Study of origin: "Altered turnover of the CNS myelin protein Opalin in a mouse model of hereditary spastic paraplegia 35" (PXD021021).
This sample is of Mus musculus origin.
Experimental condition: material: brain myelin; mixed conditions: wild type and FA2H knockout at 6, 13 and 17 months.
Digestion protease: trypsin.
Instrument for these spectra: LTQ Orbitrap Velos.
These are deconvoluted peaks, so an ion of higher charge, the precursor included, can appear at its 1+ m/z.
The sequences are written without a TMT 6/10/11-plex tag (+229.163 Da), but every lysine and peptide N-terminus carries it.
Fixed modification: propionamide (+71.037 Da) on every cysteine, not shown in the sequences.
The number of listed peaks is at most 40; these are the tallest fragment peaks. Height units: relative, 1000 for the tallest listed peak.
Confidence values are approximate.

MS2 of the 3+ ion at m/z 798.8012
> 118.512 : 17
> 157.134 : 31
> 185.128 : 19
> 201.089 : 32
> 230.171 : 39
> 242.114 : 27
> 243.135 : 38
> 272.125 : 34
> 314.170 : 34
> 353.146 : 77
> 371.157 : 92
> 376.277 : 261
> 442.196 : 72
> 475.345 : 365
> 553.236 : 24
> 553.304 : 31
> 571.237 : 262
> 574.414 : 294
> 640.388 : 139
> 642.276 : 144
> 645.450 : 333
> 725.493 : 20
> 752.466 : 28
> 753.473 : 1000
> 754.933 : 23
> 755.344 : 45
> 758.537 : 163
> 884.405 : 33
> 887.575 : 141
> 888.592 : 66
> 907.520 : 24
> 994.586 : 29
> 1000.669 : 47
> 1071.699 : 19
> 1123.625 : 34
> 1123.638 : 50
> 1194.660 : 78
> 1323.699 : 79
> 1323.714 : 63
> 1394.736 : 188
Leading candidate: EPALLPGSEAEAIELAVVK
Posterior probability: 99%
Other candidates: -
Mods: only the fixed ones
Precursor error: -0.2 ppm
Bonds covered: 13 of 18
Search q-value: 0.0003
From protein: NMDA receptor synaptonuclear signaling and neuronal migration factor (Nsmf, Q99NF2)
Protein positions: 107-125
Residues the ladder does not order: E1-L4, P6-S8
Peaks accounted for: {"internal AL-28": 157.134, "internal AL": 185.128, "internal EA": 201.089, "tag ion": 230.171, "internal PGS": 242.114, "internal IE": 243.135, "internal AEA": 272.125, "internal EAI": 314.170, "internal PGSE": 371.157, "y1": 376.277, "internal PGSEA": 442.196, "y2": 475.345, "internal PGSEAE": 571.237, "y3": 574.414, "b4": 640.388, "y4": 645.450, "b5": 753.473, "y5": 758.537, "y6": 887.575, "b8": 994.586, "y7": 1000.669, "y8": 1071.699, "b9": 1123.625, "b10": 1194.660, "b11": 1323.699, "b12": 1394.736}